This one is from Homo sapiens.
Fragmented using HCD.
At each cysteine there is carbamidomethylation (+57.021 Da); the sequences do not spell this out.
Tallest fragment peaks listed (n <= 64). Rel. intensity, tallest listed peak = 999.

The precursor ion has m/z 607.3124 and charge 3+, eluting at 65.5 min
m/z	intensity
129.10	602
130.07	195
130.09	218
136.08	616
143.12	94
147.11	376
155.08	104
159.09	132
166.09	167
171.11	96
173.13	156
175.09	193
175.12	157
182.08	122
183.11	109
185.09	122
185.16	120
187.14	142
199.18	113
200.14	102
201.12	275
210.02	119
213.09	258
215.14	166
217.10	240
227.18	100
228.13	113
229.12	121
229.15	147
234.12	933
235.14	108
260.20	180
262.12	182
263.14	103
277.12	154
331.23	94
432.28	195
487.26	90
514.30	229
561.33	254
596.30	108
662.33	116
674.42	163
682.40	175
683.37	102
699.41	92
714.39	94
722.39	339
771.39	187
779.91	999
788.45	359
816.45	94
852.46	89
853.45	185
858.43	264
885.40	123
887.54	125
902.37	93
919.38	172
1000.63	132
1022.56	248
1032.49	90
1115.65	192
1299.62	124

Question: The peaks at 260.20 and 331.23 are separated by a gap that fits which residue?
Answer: Peak-to-peak difference 71.03; matches alanine (A), residue mass 71.04.

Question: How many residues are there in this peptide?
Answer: It contains 16 residues.

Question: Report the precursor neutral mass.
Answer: 1818.915 Da, i.e. (m/z − 1.00728) × 3.

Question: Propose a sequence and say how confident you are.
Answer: NFDAERDALNIETAIK - 0.99

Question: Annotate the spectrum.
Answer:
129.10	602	y1-H2O
130.07	195	?
130.09	218	y1-NH3
136.08	616	?
143.12	94	?
147.11	376	y1
155.08	104	?
159.09	132	?
166.09	167	?
171.11	96	?
173.13	156	?
175.09	193	?
175.12	157	?
182.08	122	?
183.11	109	?
185.09	122	?
185.16	120	?
187.14	142	?
199.18	113	?
200.14	102	?
201.12	275	?
210.02	119	?
213.09	258	?
215.14	166	?
217.10	240	?
227.18	100	?
228.13	113	?
229.12	121	?
229.15	147	?
234.12	933	a2
235.14	108	?
260.20	180	y2
262.12	182	b2
263.14	103	?
277.12	154	?
331.23	94	y3
432.28	195	y4
487.26	90	?
514.30	229	?
561.33	254	y5
596.30	108	?
662.33	116	?
674.42	163	y6
682.40	175	?
683.37	102	?
699.41	92	?
714.39	94	?
722.39	339	y13 2+
771.39	187	y14-NH3 2+
779.91	999	y14 2+
788.45	359	y7
816.45	94	?
852.46	89	?
853.45	185	y15 2+
858.43	264	?
885.40	123	?
887.54	125	?
902.37	93	b8-NH3
919.38	172	b8
1000.63	132	?
1022.56	248	?
1032.49	90	b9
1115.65	192	?
1299.62	124	?

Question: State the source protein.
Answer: Annexin A2 (ANXA2, P07355), residues 32 to 47 (other genes whose proteins hold it: 1).

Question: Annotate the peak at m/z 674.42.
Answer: The annotation at m/z 674.42 is y6, which stands for the last 6 residues (IETAIK), charge 1+.

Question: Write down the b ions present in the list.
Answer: b2, b8 and b9.